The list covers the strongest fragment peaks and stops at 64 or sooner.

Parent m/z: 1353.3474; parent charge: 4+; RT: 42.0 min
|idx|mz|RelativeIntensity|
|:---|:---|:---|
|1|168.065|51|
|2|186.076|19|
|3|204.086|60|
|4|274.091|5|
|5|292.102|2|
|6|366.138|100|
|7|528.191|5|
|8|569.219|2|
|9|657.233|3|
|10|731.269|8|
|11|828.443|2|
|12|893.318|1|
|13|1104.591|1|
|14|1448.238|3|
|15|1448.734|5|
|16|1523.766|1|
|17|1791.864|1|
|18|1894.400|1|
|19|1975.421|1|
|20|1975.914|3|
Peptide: unassigned
Observed mass: 5409.360 Da

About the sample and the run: Digestion enzyme: trypsin. Frag. method: HCD.